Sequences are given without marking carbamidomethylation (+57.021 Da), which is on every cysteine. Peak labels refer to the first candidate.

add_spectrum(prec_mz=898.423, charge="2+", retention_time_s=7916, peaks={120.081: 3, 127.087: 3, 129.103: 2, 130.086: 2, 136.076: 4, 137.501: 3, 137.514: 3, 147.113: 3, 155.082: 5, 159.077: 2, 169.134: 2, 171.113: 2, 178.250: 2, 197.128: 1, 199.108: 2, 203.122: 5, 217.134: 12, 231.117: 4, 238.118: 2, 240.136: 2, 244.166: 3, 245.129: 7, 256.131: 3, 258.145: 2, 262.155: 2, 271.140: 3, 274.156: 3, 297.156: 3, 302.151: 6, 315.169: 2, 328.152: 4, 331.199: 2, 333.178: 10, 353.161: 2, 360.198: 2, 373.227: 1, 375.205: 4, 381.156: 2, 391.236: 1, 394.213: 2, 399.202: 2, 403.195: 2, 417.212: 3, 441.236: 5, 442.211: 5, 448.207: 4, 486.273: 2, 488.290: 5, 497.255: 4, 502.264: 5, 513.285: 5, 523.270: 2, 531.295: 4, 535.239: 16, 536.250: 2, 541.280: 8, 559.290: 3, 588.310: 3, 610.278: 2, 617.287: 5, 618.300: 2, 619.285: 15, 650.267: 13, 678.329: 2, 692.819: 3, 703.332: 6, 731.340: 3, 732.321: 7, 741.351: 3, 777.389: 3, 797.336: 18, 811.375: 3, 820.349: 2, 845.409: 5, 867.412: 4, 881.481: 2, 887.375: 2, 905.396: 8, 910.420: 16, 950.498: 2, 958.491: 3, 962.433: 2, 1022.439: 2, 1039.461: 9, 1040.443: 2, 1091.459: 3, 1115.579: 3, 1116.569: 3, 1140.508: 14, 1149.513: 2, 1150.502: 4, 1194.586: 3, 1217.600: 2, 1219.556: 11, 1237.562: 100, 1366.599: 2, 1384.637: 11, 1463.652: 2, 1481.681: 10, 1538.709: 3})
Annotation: {"147.113": "y1 +K", "333.178": "y3 +GE", "448.207": "y4 +D", "535.239": "y5 +S", "650.267": "y6 +D", "797.336": "y7 +F", "910.420": "y8 +L", "1039.461": "y9 +E", "1140.508": "y10 +T", "1237.562": "y11 +P", "619.285": "y11^2", "1384.637": "y12 +F", "692.819": "y12^2", "1481.681": "y13 +P", "741.351": "y13^2", "1538.709": "y14 +G", "258.145": "b3 +VGT", "315.169": "b4 +G", "559.290": "b6 +PF", "130.086": "y1-NH3", "1022.439": "y9-NH3", "1219.556": "y11-H2O", "610.278": "y11-H2O^2", "811.375": "y15-H2O^2", "240.136": "b3-H2O", "297.156": "b4-H2O", "394.213": "b5-H2O", "541.280": "b6-H2O", "129.103": "a2", "531.295": "a6", "127.087": "internal-GP-CO", "155.082": "internal-GP", "159.077": "internal-GT", "171.113": "internal-PT-CO", "199.108": "internal-PT", "217.134": "internal-PF-CO", "238.118": "internal-TGP-H2O", "245.129": "internal-PF", "256.131": "internal-TGP", "302.151": "internal-GPF", "328.152": "internal-PTE", "399.202": "internal-GPFP", "441.236": "internal-PTEL", "703.332": "internal-PTELFD", "120.081": "F immonium"}
Top hit: VGTGPFPTELFDSDGEK
Confidence: 0.99
Other possibilities: n/a
Mods: none
Molecular formula: C80H118N18O29
Monoisotopic mass: 1794.8312 Da
Taxon: Caenorhabditis elegans
Stretches of unproven order: V1-T3, G15-E16

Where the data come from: Sampled organism(s): Caenorhabditis elegans. Sample conditions: material: whole body; genotype: wild type; treatment: Pseudomonas lurida MYb11; time: 12 h post L4 (young adult); medium: peptone-free medium plates. Proteolytic enzyme: trypsin. The instrument was Orbitrap Fusion Lumos, and the fragmentation method was HCD.